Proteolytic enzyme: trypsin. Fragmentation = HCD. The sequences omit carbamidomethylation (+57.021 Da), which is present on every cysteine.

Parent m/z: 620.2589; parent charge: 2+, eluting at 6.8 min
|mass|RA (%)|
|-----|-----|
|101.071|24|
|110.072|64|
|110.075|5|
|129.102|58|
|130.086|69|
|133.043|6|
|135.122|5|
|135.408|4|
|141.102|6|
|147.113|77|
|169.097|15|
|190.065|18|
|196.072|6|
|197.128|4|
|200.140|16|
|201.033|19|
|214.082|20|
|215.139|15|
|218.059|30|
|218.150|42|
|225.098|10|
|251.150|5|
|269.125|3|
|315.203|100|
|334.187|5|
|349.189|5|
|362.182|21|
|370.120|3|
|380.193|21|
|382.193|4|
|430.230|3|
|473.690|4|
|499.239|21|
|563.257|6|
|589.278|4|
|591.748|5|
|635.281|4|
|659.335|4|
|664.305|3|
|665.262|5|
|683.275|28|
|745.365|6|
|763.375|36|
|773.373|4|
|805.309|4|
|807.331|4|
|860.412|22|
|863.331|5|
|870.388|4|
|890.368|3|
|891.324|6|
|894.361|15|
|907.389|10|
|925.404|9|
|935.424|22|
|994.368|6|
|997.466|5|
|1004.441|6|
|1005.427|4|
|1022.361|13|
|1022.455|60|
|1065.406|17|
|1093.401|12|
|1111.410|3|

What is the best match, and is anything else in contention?
GCSGDEREMAK [0.99]

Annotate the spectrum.
y1 at 147.113, y1-NH3 at 130.086, y9 at 1022.455, y1-H2O at 129.102, y2 at 218.150, y6 at 763.375, b2 at 218.059, y8 at 935.424, a2 at 190.065, a10 at 1065.406, y2-H2O at 200.140, b9 at 1022.361, b10 at 1093.401, b8 at 891.324, y6-H2O at 745.365, immonium C(cam) at 133.043, a9 at 994.368, y9-H2O at 1004.441, a8 at 863.331, y10^2 at 591.748, y3 at 349.189, y6^2 at 382.193, y9-NH3 at 1005.427
Likely co-fragmented peptide: ELHSNTQDPAK, 2+, precursor 620.30. Ions: y3 at 315.203, b3 at 380.193, y4 at 430.230, y6 at 659.335, y7 at 773.373, y8 at 860.412, b8 at 925.404, y9 at 997.466